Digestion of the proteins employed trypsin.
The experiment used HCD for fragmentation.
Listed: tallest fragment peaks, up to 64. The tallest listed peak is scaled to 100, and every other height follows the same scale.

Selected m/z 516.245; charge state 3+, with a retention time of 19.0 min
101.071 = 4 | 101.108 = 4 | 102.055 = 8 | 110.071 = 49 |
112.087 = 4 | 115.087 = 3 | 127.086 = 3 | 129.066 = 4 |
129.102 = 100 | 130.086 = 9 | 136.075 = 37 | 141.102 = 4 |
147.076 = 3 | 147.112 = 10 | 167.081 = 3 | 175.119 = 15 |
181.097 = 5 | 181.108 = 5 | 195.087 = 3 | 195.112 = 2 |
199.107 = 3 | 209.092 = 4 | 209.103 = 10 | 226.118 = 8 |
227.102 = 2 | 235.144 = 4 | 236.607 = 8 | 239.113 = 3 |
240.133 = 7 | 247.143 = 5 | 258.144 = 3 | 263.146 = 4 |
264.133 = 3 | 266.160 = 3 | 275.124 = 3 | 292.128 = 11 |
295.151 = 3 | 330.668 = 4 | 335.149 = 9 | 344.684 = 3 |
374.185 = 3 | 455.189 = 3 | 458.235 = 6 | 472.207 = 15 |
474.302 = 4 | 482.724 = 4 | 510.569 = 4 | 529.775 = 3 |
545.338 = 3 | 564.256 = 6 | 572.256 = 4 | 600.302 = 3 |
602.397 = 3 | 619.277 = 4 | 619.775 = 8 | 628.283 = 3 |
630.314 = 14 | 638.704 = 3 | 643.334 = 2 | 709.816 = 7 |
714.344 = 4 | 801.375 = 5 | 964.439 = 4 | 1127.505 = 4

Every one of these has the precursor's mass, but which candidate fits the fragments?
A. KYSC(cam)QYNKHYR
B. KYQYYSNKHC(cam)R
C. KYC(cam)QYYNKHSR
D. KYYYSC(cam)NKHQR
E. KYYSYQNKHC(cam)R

KYQYYSNKHC(cam)R, option B. b and y ions with a match: 3 for A, 13 for B, 3 for C, 3 for D and 8 for E.

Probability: 0.99
Identified fragments:
ion	m/z
y1	175.119
y2	335.149
y3	472.207
y3++	236.607
y4	600.302
y5	714.344
y6	801.375
y7	964.439
y7++	482.724
y8	1127.505
y8++	564.256
y9++	628.283
y10++	709.816
y9-H2O++	619.277
y9-NH3++	619.775
a1	101.108
parent-NH3+++	510.569
int(YQ-CO)	264.133
int(KH)	266.160
int(YQ)	292.128
int(YQY)	455.189
imm(Q)	101.071
imm(H)	110.071
imm(R-NH3)	112.087
imm(Y)	136.075